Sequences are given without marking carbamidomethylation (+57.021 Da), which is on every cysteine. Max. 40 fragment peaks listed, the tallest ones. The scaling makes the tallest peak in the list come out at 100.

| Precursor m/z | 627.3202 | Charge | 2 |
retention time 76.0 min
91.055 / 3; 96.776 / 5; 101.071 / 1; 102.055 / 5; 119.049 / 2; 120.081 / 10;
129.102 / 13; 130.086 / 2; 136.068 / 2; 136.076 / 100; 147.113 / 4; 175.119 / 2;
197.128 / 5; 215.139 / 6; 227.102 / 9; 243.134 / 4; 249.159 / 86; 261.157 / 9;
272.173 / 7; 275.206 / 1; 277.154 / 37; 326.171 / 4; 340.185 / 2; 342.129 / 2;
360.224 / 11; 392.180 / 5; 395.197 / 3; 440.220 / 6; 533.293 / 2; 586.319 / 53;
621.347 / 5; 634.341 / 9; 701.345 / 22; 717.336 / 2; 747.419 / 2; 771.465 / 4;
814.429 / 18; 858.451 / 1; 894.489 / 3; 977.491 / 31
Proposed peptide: YLYLDPEVGGK
Certainty: 90%
Precursor mass error: -6.5 ppm
Share of listed intensity explained: 84%
Protein match: Phosphoribosylformylglycinamidine synthase subunit PurL (purL, P12042)
Location: 468-478
Taxon: Bacillus subtilis
What each peak is:
m/z 136.076: imm Y
m/z 249.159: a2
m/z 586.319: y6
m/z 277.154: b2
m/z 977.491: y9
m/z 701.345: y7
m/z 814.429: y8
m/z 129.102: y1-H2O
m/z 360.224: y4
m/z 261.157: y3
m/z 227.102: int. PE
m/z 440.220: b3
m/z 102.055: imm E
m/z 392.180: int. YLD
m/z 147.113: y1
m/z 326.171: int. LDP
m/z 130.086: y1-NH3
m/z 342.129: int. DPE
Looks chimeric with: KTKEEIEQFLTDSLAK (3+), giving y5 533.293, y6 634.341, y7 747.419, b7 858.451, y8 894.489

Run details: Organisms in this study: Escherichia coli and Bacillus subtilis subsp. subtilis 6051-HGW. Experimental condition: strain: ATCC 6051; material: cells; medium: Bacillus minimal medium with glucose; treatment: glucose-2-13C labeling; dose: 0% 13C2 glucose (natural abundance). Protease used: trypsin. Fragmentation was carried out by HCD, with Q Exactive Plus as the instrument.